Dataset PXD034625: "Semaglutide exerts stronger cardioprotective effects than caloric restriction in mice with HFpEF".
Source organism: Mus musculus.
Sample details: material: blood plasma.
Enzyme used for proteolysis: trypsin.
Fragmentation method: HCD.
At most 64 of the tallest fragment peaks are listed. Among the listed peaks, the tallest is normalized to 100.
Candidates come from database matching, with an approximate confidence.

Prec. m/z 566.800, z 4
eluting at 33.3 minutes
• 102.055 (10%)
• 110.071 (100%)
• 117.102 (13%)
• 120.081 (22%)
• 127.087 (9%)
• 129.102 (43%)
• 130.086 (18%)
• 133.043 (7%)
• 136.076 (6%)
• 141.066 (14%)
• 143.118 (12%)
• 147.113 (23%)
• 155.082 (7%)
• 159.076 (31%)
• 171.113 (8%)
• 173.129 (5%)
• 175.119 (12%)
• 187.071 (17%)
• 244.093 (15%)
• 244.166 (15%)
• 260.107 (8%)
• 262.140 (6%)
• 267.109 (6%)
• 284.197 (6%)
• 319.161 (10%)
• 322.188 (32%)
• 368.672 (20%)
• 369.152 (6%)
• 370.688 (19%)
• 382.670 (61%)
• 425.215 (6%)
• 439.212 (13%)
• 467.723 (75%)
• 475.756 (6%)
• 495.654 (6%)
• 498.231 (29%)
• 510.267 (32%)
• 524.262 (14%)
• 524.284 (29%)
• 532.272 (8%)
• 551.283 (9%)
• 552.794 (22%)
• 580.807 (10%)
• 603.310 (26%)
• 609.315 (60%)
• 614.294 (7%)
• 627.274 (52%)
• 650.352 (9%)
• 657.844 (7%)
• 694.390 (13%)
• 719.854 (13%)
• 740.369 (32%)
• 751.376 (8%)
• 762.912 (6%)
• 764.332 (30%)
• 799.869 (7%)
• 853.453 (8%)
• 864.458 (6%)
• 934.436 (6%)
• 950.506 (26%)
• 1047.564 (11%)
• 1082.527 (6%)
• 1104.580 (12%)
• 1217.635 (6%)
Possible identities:
1) [+26.0157]-RAEDEHLGILGPPIHANVGDK (confidence 0.75)
Fragment annotation:
147.11  y1
262.14  y2
319.16  y3
532.27  y5
603.31  y6
740.37  y7
370.69  y7^2
853.45  y8
950.51  y9
475.76  y9^2
1047.56  y10
524.28  y10^2
1104.58  y11
552.79  y11^2
694.39  y14^2
498.23  b4
627.27  b5
764.33  b6
382.67  b6^2
439.21  b7^2
934.44  b8
467.72  b8^2
524.26  b9^2
580.81  b10^2
1217.64  b11
609.32  b11^2
657.84  b12^2
762.91  b14^2
129.10  y1-H2O
130.09  y1-NH3
127.09  internal GP-CO
143.12  internal LG-CO
155.08  internal GP
171.11  internal LG
267.11  internal EH
284.20  internal LGI
322.19  internal IHA
102.06  immonium E
110.07  immonium H